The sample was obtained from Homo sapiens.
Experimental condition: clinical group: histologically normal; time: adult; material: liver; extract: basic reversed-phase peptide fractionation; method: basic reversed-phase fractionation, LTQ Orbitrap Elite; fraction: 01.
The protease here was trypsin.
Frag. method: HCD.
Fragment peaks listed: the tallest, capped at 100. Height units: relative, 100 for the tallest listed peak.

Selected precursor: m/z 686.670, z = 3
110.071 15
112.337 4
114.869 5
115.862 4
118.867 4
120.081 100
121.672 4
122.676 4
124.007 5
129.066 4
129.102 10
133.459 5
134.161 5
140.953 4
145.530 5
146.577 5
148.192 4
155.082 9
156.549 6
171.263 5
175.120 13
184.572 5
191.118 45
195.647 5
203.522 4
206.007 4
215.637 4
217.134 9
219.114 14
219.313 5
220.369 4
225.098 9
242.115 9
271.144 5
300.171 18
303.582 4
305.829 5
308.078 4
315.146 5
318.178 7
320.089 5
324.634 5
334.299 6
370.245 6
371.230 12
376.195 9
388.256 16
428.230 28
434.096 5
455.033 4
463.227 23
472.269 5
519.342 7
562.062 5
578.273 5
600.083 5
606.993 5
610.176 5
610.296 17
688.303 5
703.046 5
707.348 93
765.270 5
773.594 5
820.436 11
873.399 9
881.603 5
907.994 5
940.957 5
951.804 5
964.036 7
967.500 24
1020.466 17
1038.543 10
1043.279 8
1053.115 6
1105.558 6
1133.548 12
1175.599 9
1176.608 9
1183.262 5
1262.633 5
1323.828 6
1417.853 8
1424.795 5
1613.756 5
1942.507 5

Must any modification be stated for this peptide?
No, none to report.

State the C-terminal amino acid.
Arginine [R].

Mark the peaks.
175.120 (y1 +R), 376.195 (y4 +GGS), 463.227 (y5 +S), 610.296 (y6 +F), 707.348 (y7 +P), 820.436 (y8 +L), 967.500 (y9 +F), 1038.543 (y10 +A), 1175.599 (y11 +H), 1262.633 (y12 +S), 219.114 (b2 +FA), 1020.466 (b10), 191.118 (a2), 155.082 (internal PG), 225.098 (internal HS), 242.115 (internal PGS), 578.273 (internal PGSAQH), 110.071 (Imm-H), 120.081 (Imm-F), 1176.608 (y11 13C)

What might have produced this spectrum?
FAPGSAQHSHAFLPFSGGSR
Confidence: almost certain, 99%
Alternatives: -

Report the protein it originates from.
Cytochrome P450 4A11 (CYP4A11, Q02928), residues 436 to 455 (not unique: other genes encoding it, 1).

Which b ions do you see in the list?
b2 and b10.